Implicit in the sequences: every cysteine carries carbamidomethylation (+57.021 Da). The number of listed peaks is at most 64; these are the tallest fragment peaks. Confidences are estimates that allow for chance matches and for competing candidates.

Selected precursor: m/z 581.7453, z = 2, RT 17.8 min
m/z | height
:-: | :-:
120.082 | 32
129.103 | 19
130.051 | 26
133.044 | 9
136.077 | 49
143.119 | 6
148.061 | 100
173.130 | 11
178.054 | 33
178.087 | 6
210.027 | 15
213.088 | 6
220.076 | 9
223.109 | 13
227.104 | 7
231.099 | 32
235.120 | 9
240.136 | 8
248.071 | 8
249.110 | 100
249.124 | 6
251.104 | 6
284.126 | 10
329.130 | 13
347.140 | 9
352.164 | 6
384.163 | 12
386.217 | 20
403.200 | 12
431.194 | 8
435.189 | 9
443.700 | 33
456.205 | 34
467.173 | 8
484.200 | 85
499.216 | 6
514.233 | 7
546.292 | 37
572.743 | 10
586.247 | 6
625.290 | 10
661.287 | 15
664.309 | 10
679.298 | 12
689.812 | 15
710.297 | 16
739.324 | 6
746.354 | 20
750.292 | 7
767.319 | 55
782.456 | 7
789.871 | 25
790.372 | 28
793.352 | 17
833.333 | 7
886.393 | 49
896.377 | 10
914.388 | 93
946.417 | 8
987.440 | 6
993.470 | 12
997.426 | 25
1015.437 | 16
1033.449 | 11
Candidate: CSVHPEGFTE
Estimated probability: 99%
Mods: only the fixed ones
Theoretical neutral mass: 1161.4761 Da
Precursor mass error: -0.0 ppm
Matched intensity: 64%
Measured neutral mass: 1161.476 Da
Residues whose order the peaks leave open: C1-S2, P5-E6
Fragment ions: y1 = 148.06; y2 = 249.11; b8 = 914.39; b4 = 484.20; b7 = 767.32; a8 = 886.39; a4 = 456.21; y2-H2O = 231.10; imm. F = 120.08; y1-H2O = 130.05; b9-H2O = 997.43; b9 = 1015.44; b6 = 710.30; y6-H2O = 661.29; b3-H2O = 329.13; y6 = 679.30; b7(2+) = 384.16; b8-H2O = 896.38; int(PEG) = 284.13; precursor-H2O(2+) = 572.74; int(HP) = 235.12; y4-H2O = 435.19; b3 = 347.14; a1 = 133.04; a2 = 220.08; b2 = 248.07; int(PEGF) = 431.19; int(PE) = 227.10; b9-H2O(2+) = 499.22; a9 = 987.44; int(FT) = 249.12; a7 = 739.32

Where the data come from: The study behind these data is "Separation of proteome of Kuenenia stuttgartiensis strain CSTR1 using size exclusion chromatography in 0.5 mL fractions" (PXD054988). Source species: Candidatus Kuenenia stuttgartensis. Sample details: run type: fraction series; strain: CSTR1; material: cell extract; extract: size exclusion fraction F3 (0.5 mL); fraction: F3. Protein cleavage by trypsin. Acquisition: HCD on Orbitrap Fusion.